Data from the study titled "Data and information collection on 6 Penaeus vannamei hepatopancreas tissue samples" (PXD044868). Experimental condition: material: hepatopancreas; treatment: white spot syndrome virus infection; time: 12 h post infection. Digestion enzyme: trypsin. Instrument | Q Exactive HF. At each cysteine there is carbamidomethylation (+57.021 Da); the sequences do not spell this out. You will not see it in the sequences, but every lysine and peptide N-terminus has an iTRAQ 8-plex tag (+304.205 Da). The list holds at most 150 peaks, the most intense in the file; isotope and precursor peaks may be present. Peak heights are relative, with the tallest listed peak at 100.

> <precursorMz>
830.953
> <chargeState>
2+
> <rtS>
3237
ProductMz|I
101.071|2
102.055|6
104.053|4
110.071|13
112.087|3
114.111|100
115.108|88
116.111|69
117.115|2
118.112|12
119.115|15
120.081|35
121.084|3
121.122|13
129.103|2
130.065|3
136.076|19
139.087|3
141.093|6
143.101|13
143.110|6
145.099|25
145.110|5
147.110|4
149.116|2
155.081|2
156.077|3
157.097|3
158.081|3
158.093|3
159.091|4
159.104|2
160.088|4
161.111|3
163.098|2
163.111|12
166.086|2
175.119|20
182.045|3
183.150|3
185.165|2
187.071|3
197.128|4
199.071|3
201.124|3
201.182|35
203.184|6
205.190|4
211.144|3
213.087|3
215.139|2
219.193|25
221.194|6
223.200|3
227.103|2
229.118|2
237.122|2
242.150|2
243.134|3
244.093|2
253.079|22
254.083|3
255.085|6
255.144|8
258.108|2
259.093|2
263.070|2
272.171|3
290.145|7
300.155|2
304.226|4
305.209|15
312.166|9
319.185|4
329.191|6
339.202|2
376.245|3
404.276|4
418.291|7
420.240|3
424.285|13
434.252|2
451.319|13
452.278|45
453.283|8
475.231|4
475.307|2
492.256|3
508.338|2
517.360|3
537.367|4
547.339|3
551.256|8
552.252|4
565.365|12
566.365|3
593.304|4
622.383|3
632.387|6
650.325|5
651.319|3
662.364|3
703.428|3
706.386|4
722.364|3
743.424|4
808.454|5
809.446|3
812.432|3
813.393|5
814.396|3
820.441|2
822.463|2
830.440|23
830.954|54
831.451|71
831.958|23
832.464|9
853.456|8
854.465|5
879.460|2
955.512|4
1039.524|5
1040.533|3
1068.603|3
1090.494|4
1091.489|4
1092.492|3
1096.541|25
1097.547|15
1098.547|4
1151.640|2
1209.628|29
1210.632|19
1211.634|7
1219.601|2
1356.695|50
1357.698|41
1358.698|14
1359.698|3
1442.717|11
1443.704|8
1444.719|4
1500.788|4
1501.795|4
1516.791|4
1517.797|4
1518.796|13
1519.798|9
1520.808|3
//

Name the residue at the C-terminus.
The residue is arginine (R).

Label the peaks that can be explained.
175.119 [y1], 272.171 [y2], 329.191 [y3], 492.256 [y4], 593.304 [y5], 706.386 [y6], 853.456 [y7], 1039.524 [y9], 1096.541 [y10], 1209.628 [y11], 452.278 [b1], 565.365 [b2], 622.383 [b3], 808.454 [b5], 955.512 [b6], 1068.603 [b7], 158.093 [y1-NH3], 255.144 [y2-NH3], 312.166 [y3-NH3], 475.231 [y4-NH3], 1151.640 [b8-H2O], 424.285 [a1], 537.367 [a2], 830.954 [p++], 244.093 [internal GGE], 102.055 [imm. E], 112.087 [imm. R-NH3], 136.076 [imm. Y], 114.111 [tag reporter], 115.108 [tag reporter], 116.111 [tag reporter], 117.115 [tag reporter], 118.112 [tag reporter], 119.115 [tag reporter], 121.122 [tag reporter], 453.283 [b1 isotope], 566.365 [b2 isotope], 831.451 [p++ isotope], 831.958 [p++ 2nd isotope], 832.464 [p++ 3rd isotope], 854.465 [y7 isotope], 1040.533 [y9 isotope], 1097.547 [y10 isotope], 1098.547 [y10 2nd isotope], 1210.632 [y11 isotope], 1211.634 [y11 2nd isotope]

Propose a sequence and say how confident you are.
FLGGEFLTYGPR
Probability: 99%
Also possible: none in contention

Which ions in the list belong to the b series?
b1, b2, b3, b5, b6 and b7.

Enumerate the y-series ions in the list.
y1, y2, y3, y4, y5, y6, y7, y9, y10 and y11.